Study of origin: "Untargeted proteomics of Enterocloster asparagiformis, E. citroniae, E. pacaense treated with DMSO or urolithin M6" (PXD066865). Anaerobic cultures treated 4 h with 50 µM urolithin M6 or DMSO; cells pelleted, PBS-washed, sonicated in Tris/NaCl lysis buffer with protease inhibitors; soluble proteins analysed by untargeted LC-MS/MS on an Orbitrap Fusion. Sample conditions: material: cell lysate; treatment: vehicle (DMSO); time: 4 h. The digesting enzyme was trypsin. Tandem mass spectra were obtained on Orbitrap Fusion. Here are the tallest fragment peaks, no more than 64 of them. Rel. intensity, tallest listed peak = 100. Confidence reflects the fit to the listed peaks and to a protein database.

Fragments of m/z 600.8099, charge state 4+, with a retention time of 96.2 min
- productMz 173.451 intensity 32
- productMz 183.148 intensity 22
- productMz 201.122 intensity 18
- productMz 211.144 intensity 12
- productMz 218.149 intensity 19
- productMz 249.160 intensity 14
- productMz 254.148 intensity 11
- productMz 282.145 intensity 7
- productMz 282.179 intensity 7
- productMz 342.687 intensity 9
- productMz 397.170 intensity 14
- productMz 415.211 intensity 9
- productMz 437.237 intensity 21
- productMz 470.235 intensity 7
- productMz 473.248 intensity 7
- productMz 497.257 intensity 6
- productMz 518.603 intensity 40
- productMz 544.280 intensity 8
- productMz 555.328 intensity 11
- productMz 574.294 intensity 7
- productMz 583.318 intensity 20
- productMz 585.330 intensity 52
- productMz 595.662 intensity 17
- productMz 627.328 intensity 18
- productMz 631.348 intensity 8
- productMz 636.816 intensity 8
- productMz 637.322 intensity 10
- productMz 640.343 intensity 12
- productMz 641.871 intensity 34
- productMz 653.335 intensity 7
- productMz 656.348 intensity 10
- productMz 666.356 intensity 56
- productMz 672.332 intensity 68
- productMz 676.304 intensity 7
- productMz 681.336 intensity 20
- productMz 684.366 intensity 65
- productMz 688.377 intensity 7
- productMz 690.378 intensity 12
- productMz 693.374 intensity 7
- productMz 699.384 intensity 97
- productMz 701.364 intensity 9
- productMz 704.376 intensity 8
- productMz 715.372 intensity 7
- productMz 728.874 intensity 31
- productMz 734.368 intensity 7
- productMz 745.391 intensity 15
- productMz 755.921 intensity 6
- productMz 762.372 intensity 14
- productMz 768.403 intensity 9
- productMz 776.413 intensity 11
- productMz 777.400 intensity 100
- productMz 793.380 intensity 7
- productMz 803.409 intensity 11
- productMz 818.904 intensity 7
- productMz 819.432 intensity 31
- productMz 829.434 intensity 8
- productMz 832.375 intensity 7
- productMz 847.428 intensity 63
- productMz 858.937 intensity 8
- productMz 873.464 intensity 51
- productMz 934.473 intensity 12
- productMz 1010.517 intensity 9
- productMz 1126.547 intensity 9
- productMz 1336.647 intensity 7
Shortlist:
1. ERPSITYPLAFDHPGSITAEAK	firm, 99%
Calculated monoisotopic mass: 2399.2121 Da
Cleavages seen: 11 of 21
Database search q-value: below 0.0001
Protein: L-fucose/L-arabinose isomerase family protein (WMQ36_01985, A0ABV1D023)
Precursor neutral mass: 2399.210 Da
Residues whose order the peaks leave open: E1-S4, F11-D12, G15-E20, A21-K22
Marked peaks:
mz,ion
183.148,int(PL-CO)
201.122,y(2)-NH3
211.144,int(PL)
218.149,y(2)
282.179,int(PLA)
342.687,b(6) 2+
415.211,b(7)-H2O 2+
437.237,y(9) 2+
470.235,b(4)
497.257,y(10)-NH3 2+
518.603,y(15) 3+
555.328,a(5)
583.318,b(5)
636.816,y(12) 2+
637.322,y(12) 2+ iso1
666.356,b(6)-H2O
672.332,y(13) 2+
681.336,int(PLAFDH)
684.366,b(6)
728.874,y(14) 2+
776.413,y(8)
777.400,y(15) 2+
819.432,a(7)
847.428,b(7)
858.937,y(16) 2+
873.464,y(9)
1010.517,y(10)